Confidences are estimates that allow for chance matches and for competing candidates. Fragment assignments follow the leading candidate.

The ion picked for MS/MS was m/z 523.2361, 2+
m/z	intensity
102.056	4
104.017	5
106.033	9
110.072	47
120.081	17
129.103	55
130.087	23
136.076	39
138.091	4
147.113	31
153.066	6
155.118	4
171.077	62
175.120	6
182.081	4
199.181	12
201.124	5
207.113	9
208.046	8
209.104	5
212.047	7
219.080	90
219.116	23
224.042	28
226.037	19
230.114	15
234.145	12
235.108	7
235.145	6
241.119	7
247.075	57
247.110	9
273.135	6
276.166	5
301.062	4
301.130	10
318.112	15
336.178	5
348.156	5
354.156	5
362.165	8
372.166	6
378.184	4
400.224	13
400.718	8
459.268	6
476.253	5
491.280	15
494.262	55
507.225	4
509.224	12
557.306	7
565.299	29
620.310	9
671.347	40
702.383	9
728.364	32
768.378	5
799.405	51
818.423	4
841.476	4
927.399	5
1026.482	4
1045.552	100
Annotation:
m/z 147.113: y1
m/z 234.145: y2
m/z 494.262: y4
m/z 565.299: y5
m/z 728.364: y6
m/z 799.405: y7
m/z 247.075: b2
m/z 318.112: b3
m/z 129.103: y1-H2O
m/z 130.087: y1-NH3
m/z 476.253: y4-H2O
m/z 219.080: a2
m/z 348.156: int PYS
m/z 136.076: immonium Y
Peptide call: DMAYAPYSK
Chance of being right: 99%
Elemental formula: C47H68N10O15S
Mass error: -0.9 ppm
Neutral mass: 1044.458 Da

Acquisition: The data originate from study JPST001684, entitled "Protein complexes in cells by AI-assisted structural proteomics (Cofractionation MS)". Taxonomy: Bacillus subtilis subsp. subtilis str. 168. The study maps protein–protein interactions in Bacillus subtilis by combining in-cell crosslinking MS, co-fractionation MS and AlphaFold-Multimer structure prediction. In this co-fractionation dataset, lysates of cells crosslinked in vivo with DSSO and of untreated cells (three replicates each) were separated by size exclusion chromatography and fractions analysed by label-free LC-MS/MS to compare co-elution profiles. Recorded for this sample: strain: 168. The sample was digested using trypsin. Recorded on Q Exactive.